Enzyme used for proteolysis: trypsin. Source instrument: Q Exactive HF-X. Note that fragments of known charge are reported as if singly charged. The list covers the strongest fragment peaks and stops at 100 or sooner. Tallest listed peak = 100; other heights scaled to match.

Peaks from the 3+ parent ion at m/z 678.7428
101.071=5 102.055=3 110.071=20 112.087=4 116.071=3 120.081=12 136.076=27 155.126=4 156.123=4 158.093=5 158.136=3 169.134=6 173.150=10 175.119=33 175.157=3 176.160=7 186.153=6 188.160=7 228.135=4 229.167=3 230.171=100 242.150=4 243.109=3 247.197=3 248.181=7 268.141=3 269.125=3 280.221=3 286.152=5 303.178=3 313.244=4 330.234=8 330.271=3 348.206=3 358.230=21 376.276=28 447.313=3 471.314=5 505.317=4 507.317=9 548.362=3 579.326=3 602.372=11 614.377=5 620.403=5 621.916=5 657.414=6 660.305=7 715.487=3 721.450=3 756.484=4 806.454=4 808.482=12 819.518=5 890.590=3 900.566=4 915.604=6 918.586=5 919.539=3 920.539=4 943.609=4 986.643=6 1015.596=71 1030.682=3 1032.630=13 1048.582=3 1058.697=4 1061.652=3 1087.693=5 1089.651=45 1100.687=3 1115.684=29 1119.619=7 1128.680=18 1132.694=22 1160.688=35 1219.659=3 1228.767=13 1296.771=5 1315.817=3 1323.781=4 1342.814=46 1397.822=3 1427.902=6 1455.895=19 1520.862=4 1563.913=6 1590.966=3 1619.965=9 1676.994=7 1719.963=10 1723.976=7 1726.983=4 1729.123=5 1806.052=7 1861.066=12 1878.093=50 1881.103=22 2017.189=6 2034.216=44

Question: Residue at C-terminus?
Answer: Arginine, written R.

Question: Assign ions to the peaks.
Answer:
whole tag 230.171
b8 1342.814
parent 2034.216
y1 175.119
b6 1115.684
immonium Y 136.076
b1 358.230
b9 1455.895
b7 1228.767
a1 330.234
y12 1676.994
y9 1119.619
b5 986.643
a9 1427.902
b4 915.604
y11 1563.913
immonium Q 101.071
b2 471.314
y2-NH3 286.152
y1-NH3 158.093
a6 1087.693
y6 806.454
immonium R-NH3 112.087
immonium E 102.055
y8 1048.582
y4 579.326
y2 303.178
y7 919.539

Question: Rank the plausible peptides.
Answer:
  (tmt)-QLSK(tmt)AEINLYLQR (0.99)

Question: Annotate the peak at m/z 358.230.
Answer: m/z 358.230 is b1: the first residue (Q), charge 1+.